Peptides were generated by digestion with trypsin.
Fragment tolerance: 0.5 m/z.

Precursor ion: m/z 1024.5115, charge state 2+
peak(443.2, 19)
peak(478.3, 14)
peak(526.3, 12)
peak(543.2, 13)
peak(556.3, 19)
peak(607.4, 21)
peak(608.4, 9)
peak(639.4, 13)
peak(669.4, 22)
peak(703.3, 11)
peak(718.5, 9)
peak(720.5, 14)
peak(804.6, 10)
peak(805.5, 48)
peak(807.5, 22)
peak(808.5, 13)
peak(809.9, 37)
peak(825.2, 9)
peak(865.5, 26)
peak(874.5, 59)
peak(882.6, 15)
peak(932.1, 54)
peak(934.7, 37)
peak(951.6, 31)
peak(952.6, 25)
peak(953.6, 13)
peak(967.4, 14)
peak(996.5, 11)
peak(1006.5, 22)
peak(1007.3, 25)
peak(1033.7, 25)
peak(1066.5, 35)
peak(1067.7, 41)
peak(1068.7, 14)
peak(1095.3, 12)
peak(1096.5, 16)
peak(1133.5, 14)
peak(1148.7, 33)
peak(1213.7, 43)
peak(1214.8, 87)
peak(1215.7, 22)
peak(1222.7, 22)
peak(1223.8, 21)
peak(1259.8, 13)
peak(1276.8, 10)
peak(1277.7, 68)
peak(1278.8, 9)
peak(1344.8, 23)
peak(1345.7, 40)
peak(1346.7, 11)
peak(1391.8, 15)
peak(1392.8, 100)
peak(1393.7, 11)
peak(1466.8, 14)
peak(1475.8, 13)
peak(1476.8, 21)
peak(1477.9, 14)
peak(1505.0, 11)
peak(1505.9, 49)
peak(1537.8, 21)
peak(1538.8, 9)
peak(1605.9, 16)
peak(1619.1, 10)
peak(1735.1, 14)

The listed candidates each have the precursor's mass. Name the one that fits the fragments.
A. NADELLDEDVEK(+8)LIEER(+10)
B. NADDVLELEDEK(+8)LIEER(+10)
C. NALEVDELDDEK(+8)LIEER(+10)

NADELLDEDVEK(+8)LIEER(+10), candidate A. Number of matched b and y ions: 19 for A, 10 for B and 11 for C.

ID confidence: very high, 99%
Ion assignments: y3 +EER(+10) (443.2); y4 +I (556.3); y5 +L (669.4); y6 +K(+8) (805.5); y7 +E (934.7); y8 +V (1033.7); y9 +D (1148.7); y10 +E (1277.7); y11 +D (1392.8); y12 +L (1505.9); y13 +L (1619.1); y13++ (809.9); y14++ +E (874.5); y15++ +D (932.1); b5 (543.2); b14 (1605.9); b15 +E (1735.1); b5-NH3 (526.3); b6-NH3 (639.4); b10-H2O (1096.5); b13-NH3 (1475.8); y10 isotope (1278.8); y11 isotope (1393.7)